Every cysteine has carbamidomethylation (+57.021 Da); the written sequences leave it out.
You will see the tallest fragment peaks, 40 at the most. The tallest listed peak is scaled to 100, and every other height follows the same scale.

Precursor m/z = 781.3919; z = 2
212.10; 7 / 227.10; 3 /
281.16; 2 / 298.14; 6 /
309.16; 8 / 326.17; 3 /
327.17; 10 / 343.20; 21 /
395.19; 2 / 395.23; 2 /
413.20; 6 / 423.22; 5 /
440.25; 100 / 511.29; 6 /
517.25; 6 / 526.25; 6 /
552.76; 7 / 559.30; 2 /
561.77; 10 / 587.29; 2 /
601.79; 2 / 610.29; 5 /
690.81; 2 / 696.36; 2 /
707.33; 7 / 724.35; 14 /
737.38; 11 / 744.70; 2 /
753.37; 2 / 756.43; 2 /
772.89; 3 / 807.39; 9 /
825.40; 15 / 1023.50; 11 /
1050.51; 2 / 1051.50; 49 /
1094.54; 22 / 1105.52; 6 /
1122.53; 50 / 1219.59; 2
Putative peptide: (-17.03)-QRATFHTPEAPPNL [90%]
Monoisotopic mass: 1560.7685 Da
Cleavages seen: 6 of 13
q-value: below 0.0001
Precursor neutral mass: 1560.769 Da
Order not shown by the fragments: Q1-F5, P8-E9, P12-L14
Peak labels: {"y3 +PNL": 343.20, "y4 +P": 440.25, "y5 +A": 511.29, "y7 +PE": 737.38, "b5": 587.29, "b6 +H": 724.35, "b7 +T": 825.40, "b7 2+": 413.20, "b9 +PE": 1051.50, "b9 2+": 526.25, "b10 +A": 1122.53, "b10 2+": 561.77, "b11 +P": 1219.59, "b11 2+": 610.29, "y3-NH3": 326.17, "y4-NH3": 423.22, "b6-NH3": 707.33, "b7-H2O": 807.39, "b9-H2O 2+": 517.25, "b10-H2O 2+": 552.76, "a5": 559.30, "a6": 696.36, "a9": 1023.50, "a10": 1094.54, "internal-PN": 212.10, "internal-PE": 227.10, "internal-PEA": 298.14, "internal-PPN": 309.16, "internal-PEAP": 395.19}

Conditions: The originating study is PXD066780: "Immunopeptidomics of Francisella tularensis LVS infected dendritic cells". The samples were not digested with a protease. Source instrument: Q Exactive.